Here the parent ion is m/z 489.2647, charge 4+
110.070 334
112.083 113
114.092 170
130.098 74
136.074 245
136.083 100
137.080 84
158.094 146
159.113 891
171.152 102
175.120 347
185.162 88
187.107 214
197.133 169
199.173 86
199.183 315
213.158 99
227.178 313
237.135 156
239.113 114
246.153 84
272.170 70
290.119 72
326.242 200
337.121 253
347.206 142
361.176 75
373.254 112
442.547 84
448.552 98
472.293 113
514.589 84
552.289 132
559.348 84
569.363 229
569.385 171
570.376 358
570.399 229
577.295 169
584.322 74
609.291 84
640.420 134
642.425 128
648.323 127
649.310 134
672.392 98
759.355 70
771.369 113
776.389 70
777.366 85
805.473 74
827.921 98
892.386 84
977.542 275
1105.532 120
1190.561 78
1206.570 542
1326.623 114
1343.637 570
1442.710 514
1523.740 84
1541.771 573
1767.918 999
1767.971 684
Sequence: SVLLVVHTGRDEATETAR
How sure: almost certain, 99%
Mods: none
Molecular formula: C82H140N26O29
Theoretical neutral mass: 1953.0280 Da
Share of listed intensity explained: 62%
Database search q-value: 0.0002
Observed mass: 1953.030 Da
Stretches of unproven order: S1-V2, G9-R10, T14-E15
Annotation:
110.070 334 Imm-H
112.083 113 ?
114.092 170 ?
130.098 74 ?
136.074 245 ?
136.083 100 ?
137.080 84 ?
158.094 146 y1-17
159.113 891 a2
171.152 102 ?
175.120 347 y1
185.162 88 int VL-28
187.107 214 b2
197.133 169 ?
199.173 86 ?
199.183 315 int LL-28
213.158 99 int VL
227.178 313 int LL
237.135 156 int VH
239.113 114 int HT
246.153 84 y2
272.170 70 ?
290.119 72 ?
326.242 200 int VLL
337.121 253 ?
347.206 142 y3
361.176 75 ?
373.254 112 ?
442.547 84 ?
448.552 98 y12^3
472.293 113 ?
514.589 84 y14^3
552.289 132 y15^3
559.348 84 ?
569.363 229 ?
569.385 171 ?
570.376 358 ?
570.399 229 ?
577.295 169 y5
584.322 74 ?
609.291 84 ?
640.420 134 ?
642.425 128 ?
648.323 127 y6
649.310 134 ?
672.392 98 ?
759.355 70 y7-18
771.369 113 y14^2
776.389 70 ?
777.366 85 y7
805.473 74 ?
827.921 98 y15^2
892.386 84 y8
977.542 275 ?
1105.532 120 y10
1190.561 78 ?
1206.570 542 y11
1326.623 114 y12-17
1343.637 570 y12
1442.710 514 y13
1523.740 84 y14-18
1541.771 573 y14
1767.918 999 y16
1767.971 684 ?

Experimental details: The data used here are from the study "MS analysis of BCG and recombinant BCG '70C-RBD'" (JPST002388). The sample: organism: Mycobacterium bovis BCG; medium: Sauton medium; extract: SDS-PAGE gel band, in-gel trypsin digest. Enzyme used for proteolysis: trypsin. Data were collected on TripleTOF 5600.